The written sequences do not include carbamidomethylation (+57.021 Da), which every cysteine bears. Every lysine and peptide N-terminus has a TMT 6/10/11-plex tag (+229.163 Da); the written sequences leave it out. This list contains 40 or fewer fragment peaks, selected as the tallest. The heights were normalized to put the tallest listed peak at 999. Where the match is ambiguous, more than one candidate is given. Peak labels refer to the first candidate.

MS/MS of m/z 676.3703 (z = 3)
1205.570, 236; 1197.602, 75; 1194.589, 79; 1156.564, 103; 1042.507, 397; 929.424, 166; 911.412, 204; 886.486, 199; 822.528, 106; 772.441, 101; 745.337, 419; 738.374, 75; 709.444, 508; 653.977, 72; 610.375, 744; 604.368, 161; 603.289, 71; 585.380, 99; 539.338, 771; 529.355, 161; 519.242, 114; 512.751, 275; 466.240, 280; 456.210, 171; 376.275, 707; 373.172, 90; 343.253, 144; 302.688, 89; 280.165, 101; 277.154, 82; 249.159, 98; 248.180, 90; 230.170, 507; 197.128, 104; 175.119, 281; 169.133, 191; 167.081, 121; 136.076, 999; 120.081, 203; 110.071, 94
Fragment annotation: 376.28 = y1, 539.34 = y2, 610.38 = y3, 709.44 = y4, 822.53 = y5, 519.24 = b2, 745.34 = b4, 929.42 = b6, 1042.51 = b7, 1205.57 = b8, 911.41 = b6-H2O, 249.16 = internal LY-CO, 277.15 = internal LY, 136.08 = immonium Y, 230.17 = whole tag
Peptide matches:
* ECPEPSLYIVAYK - secure, 99%
Mods: only the fixed ones; Precursor error: +2.0 ppm; Explained intensity: 64%; Cleavages seen: 9 of 12; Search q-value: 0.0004; Neutral mass: 2026.089 Da; Order not fixed by the main ion series: E1-C2, P3-E4, P5-S6

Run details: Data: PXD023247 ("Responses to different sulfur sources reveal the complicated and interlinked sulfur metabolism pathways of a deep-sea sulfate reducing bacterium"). Sample: Oceanidesulfovibrio marinus. Sample details: run type: fraction series; strain: CS1; material: cells. The proteins had been digested by trypsin. Acquired on Q Exactive Plus with HCD.